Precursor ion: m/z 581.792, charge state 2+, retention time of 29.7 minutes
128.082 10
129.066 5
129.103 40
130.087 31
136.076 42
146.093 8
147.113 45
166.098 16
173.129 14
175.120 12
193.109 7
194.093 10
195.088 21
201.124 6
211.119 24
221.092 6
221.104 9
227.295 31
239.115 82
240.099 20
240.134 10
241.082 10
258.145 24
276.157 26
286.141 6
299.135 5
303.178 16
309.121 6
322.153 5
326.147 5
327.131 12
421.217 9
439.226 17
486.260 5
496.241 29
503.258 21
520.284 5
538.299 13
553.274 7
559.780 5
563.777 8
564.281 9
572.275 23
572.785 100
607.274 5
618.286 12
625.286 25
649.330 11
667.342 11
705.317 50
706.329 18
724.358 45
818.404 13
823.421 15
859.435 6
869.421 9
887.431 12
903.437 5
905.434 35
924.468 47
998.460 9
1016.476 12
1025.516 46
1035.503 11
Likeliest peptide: HTTVVEGYEK
Confidence in the match: confident, 99%
Not ruled out: none in contention
Modified residues: none
Backbone bonds with an ion: 8 of 9
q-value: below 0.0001
Observed mass: 1161.569 Da
Fragment annotation:
128.082 10 none
129.066 5 none
129.103 40 y1-H2O
130.087 31 y1-NH3
136.076 42 Imm-Y
146.093 8 none
147.113 45 y1
166.098 16 none
173.129 14 TV-CO internal
175.120 12 none
193.109 7 none
194.093 10 none
195.088 21 none
201.124 6 TV internal
211.119 24 a2
221.092 6 GY internal
221.104 9 b2-H2O
227.295 31 none
239.115 82 b2
240.099 20 none
240.134 10 none
241.082 10 none
258.145 24 y2-H2O
276.157 26 y2
286.141 6 VEG internal
299.135 5 none
303.178 16 none
309.121 6 none
322.153 5 b3-H2O
326.147 5 none
327.131 12 none
421.217 9 b4-H2O
439.226 17 none
486.260 5 none
496.241 29 y4
503.258 21 none
520.284 5 b5-H2O
538.299 13 b5
553.274 7 none
559.780 5 none
563.777 8 none
564.281 9 none
572.275 23 none
572.785 100 precursor-H2O²⁺
607.274 5 y5-H2O
618.286 12 none
625.286 25 y5
649.330 11 b6-H2O
667.342 11 b6
705.317 50 none
706.329 18 none
724.358 45 b7
818.404 13 none
823.421 15 y7
859.435 6 a8
869.421 9 b8-H2O
887.431 12 b8
903.437 5 none
905.434 35 none
924.468 47 y8
998.460 9 b9-H2O
1016.476 12 b9
1025.516 46 y9
1035.503 11 none

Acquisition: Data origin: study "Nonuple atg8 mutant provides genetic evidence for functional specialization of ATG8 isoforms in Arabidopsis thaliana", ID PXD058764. The sample originates from Arabidopsis thaliana. Experimental condition: strain: Col-0; material: seedlings, 7-day-old; extract: streptavidin pull-down of biotinylated proteins, on-bead trypsin digest. Proteolysis was carried out with trypsin. Setup: Orbitrap Exploris 480, HCD.